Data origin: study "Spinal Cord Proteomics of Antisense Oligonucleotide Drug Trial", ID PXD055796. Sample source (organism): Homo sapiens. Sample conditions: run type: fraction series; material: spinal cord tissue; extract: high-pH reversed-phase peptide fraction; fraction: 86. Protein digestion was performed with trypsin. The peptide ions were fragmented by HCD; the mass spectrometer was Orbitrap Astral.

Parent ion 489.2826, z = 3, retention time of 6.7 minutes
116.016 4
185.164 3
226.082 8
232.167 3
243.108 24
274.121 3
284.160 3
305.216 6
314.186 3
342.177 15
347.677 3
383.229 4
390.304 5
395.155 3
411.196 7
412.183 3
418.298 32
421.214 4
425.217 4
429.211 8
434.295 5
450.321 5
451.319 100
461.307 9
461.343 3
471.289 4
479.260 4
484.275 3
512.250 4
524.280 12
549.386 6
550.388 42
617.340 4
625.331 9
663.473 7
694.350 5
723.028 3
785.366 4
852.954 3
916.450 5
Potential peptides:
1) NQVSLTC(cam)LVK(tmtpro), probability 99%
Elemental formula: C57[13C]7H113N15[15N]2O19S; Error: -2.4 ppm; Share of listed intensity explained: 68%; Backbone bonds with an ion: 6 of 9; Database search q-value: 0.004; Measured neutral mass: 1464.826 Da; Order not fixed by the main ion series: N1-Q2, L5-C7
Matched peaks: y1 at 451.32 | y2 at 550.39 | y3 at 663.47 | b2 at 243.11 | b3 at 342.18 | b4 at 429.21 | b8 at 916.45 | y1-NH3 at 434.30 | b2-NH3 at 226.08 | b4-H2O at 411.20 | b4-NH3 at 412.18 | b5-H2O at 524.28 | b6-H2O at 625.33 | b7-H2O at 785.37 | internal-C(cam)L at 274.12 | tag ion at 305.22